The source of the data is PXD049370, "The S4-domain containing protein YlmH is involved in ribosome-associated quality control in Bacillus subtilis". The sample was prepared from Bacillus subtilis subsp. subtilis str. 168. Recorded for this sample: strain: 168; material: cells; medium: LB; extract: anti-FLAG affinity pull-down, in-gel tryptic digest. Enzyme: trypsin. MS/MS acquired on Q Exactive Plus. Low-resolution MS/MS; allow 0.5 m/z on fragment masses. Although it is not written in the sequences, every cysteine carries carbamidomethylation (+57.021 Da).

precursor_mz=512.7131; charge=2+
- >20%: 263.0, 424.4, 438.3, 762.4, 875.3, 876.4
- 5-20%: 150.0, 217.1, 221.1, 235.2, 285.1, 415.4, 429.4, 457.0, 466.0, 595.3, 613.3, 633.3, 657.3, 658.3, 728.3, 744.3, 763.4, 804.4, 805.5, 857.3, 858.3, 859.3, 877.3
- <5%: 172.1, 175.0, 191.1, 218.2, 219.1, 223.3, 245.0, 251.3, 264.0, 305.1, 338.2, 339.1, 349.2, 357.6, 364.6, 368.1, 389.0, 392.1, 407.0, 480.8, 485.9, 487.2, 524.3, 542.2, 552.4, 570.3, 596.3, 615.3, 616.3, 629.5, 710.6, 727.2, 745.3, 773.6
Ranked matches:
  FDEQHFAM (0.99)
Mods: none | Calculated monoisotopic mass: 1023.4120 Da | Mass error: -0.4 ppm | Bonds covered: 5 of 7 | Organism: Bacillus subtilis | Order not shown by the fragments: F1-D2, Q4-H5
Interpreted peaks: b7 at 875.3, y6 at 762.4, b7 isotope at 876.4, b7(2+) at 438.3, b2 at 263.0, b6 at 804.4, y6 isotope at 763.4, y1 at 150.0, b5 at 657.3, y6-18 at 744.3, b7-18 at 857.3, a2 at 235.2, y5 at 633.3, b6 isotope at 805.5, y2 at 221.1, b5 isotope at 658.3, b3 at 392.1, y4-18 at 487.2, y3 at 368.1, b2-18 at 245.0